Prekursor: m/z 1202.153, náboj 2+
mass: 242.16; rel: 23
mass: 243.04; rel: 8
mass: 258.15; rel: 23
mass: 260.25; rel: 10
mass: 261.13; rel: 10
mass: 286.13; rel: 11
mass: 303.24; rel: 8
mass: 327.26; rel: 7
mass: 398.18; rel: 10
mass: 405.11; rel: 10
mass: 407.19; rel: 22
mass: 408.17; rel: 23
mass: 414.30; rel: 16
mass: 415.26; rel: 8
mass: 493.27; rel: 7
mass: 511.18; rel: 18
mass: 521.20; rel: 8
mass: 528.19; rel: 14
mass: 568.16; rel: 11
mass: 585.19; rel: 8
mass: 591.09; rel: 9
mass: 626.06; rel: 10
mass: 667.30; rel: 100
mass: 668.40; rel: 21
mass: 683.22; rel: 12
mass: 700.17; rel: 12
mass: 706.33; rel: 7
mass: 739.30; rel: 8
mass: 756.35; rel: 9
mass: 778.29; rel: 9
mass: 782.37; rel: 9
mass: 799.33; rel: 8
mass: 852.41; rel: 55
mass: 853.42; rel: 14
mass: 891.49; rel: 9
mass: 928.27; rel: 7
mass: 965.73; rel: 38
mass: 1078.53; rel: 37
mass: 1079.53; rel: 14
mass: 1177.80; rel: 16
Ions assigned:
242.16	y(2)-18
258.15	a(3)
260.25	y(2)
286.13	b(3)
407.19	y(3)
414.30	b(4)
511.18	b(5)-17
528.19	b(5)
568.16	b(6)-17
585.19	b(6)
667.30	y(5)
668.40	y(5) 13C
683.22	b(7)-17
700.17	b(7)
778.29	y(6)-17
782.37	b(8)-17
799.33	b(8)
852.41	y(7)
853.42	y(7) 13C
928.27	b(9)
965.73	y(8)
1078.53	y(9)
1079.53	y(9) 13C
1177.80	y(10)
First choice: TALQNGDVELANVLLGQPYFIK
Probability correct: 0.99
Also possible: none found
Modifications: none | Intensity explained: 77% | Bond coverage: 14 of 21 | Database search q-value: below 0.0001 | Source protein: Bifunctional riboflavin kinase/FMN adenylyltransferase (ribC, P54575) | Position in protein: 172-193 | Taxon: Bacillus subtilis | Neutral mass: 2402.291 Da

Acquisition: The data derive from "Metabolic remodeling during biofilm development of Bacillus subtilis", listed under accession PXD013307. The sample is from Bacillus subtilis subsp. subtilis NCIB 3610 = ATCC 6051 = DSM 10. Sample conditions: strain: NCIB 3610; material: pellicle biofilm cells; time: 32 h. Proteolysis: trypsin. Fragmentation mode: HCD. Low-resolution MS/MS; allow 0.5 m/z on fragment masses.